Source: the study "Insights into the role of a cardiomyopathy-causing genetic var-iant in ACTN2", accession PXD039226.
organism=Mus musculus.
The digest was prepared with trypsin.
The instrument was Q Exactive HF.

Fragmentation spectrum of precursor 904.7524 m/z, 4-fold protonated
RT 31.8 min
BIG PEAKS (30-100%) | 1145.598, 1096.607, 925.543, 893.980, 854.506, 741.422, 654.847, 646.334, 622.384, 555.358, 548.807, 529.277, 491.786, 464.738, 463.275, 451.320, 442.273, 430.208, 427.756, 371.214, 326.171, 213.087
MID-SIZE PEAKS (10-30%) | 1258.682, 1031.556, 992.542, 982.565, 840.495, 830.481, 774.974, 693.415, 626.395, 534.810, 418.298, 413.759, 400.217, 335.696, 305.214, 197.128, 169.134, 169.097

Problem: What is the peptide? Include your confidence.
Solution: (tmtpro)-HIADLAGNPDLVLPVPAFNVINGGSHAGNK(tmtpro)
P(correct): 99%

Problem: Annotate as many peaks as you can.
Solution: 169.10 (int PA), 169.13 (int PV-CO), 197.13 (int PV), 213.09 (int PD), 305.21 (tag ion), 326.17 (int PDL), 371.21 (b4++), 427.76 (b5++), 430.21 (int PAFN), 442.27 (b1), 451.32 (y1), 463.28 (b6++), 491.79 (b7++), 529.28 (int PAFNV), 548.81 (b8++), 555.36 (b2), 622.38 (y3), 626.40 (b3), 646.33 (b10-NH3++), 654.85 (b10++), 693.42 (y4), 741.42 (b4), 830.48 (y5), 854.51 (b5), 893.98 (y15++), 925.54 (b6), 982.57 (b7), 1031.56 (y8), 1096.61 (b8), 1145.60 (y9), 1258.68 (y10)

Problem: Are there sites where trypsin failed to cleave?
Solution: No site was missed.

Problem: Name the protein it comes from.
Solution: Beta-enolase (Eno3, P21550), residues 133 to 162.